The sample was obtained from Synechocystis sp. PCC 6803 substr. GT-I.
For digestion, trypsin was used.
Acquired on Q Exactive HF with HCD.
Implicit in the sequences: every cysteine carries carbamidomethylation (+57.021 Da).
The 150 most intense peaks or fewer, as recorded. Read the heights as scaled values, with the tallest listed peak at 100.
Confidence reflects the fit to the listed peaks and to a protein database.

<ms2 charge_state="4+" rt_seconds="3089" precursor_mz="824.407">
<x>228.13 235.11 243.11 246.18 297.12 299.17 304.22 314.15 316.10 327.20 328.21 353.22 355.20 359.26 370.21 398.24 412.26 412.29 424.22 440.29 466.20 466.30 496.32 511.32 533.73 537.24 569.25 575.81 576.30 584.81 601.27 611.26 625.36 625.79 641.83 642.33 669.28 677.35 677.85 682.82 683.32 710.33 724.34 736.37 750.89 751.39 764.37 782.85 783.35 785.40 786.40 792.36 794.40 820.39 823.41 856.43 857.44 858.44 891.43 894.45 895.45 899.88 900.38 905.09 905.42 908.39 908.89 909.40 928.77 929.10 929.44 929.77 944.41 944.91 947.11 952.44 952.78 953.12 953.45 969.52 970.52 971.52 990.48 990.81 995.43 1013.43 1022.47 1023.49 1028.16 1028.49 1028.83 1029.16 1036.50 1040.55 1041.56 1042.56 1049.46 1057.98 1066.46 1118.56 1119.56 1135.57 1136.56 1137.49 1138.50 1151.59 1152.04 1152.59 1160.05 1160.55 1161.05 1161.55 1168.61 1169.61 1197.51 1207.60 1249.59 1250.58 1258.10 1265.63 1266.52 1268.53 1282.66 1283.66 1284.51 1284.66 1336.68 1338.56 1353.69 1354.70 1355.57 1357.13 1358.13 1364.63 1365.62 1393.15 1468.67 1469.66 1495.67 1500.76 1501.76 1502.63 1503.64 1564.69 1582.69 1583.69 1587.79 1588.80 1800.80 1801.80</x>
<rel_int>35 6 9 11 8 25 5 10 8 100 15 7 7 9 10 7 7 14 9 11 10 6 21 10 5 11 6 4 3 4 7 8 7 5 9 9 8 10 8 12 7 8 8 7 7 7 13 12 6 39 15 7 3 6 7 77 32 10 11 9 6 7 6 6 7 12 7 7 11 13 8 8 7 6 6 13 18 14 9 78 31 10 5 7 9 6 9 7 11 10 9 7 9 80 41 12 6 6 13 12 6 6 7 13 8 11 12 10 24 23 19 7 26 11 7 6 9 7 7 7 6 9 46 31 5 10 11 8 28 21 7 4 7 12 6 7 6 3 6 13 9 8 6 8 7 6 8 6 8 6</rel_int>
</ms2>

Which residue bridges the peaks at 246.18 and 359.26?
The gap amounts to 113.08; the matching residue is leucine or isoleucine (L/I) at residue mass 113.08.

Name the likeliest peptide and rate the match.
1. LVNLAAAEGHPSAVMDMSFANQALACEHLVK - almost certain, 99%

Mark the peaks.
y2 at 246.18, y3 at 359.26, y4 at 496.32, y5 at 625.36, y6 at 785.40, y7 at 856.43, y8 at 969.52, y9 at 1040.55, y10 at 1168.61, y10²⁺ at 584.81, y11 at 1282.66, y11²⁺ at 641.83, y12 at 1353.69, y12²⁺ at 677.35, y13 at 1500.76, y13²⁺ at 750.89, y14 at 1587.79, y14²⁺ at 794.40, y21²⁺ at 1160.05, y25²⁺ at 1357.13, y25³⁺ at 905.09, y26³⁺ at 928.77, y27³⁺ at 952.44, y29³⁺ at 1028.16, b3 at 327.20, b4 at 440.29, b5 at 511.32, b28²⁺ at 1468.67, y10-NH3 at 1151.59, y10-H2O²⁺ at 575.81, y10-NH3²⁺ at 576.30, y11-NH3 at 1265.63, y18-H2O²⁺ at 1023.49, a4 at 412.29, internal NL at 228.13, internal SF at 235.11, internal NQ at 243.11, internal NLA at 299.17, internal ANQ at 314.15, internal PSAV at 355.20, internal NLAA at 370.21, internal VNLA at 398.24, internal PSAVMD at 601.27, b3 isotope at 328.21, y11²⁺ isotope at 642.33, y12²⁺ isotope at 677.85, y13²⁺ isotope at 751.39, y6 isotope at 786.40, y7 isotope at 857.44, y7 2nd isotope at 858.44, y25³⁺ isotope at 905.42, y26³⁺ isotope at 929.10, y26³⁺ 2nd isotope at 929.44, y26³⁺ 3rd isotope at 929.77, y27³⁺ isotope at 952.78, y27³⁺ 2nd isotope at 953.12, y27³⁺ 3rd isotope at 953.45, y8 isotope at 970.52, y8 2nd isotope at 971.52, y29³⁺ isotope at 1028.49, y29³⁺ 2nd isotope at 1028.83, y29³⁺ 3rd isotope at 1029.16, y9 isotope at 1041.56, y9 2nd isotope at 1042.56, y10-NH3 isotope at 1152.59, y21²⁺ isotope at 1160.55, y21²⁺ 2nd isotope at 1161.05, y21²⁺ 3rd isotope at 1161.55, y10 isotope at 1169.61, y11 isotope at 1283.66, y11 2nd isotope at 1284.66, y12 isotope at 1354.70, y13 isotope at 1501.76, y14 isotope at 1588.80

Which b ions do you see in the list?
b3, b4, b5 and b28.

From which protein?
Adenosylhomocysteinase (ahcY, P74008), residues 345 to 375.

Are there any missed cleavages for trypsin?
Count: 0.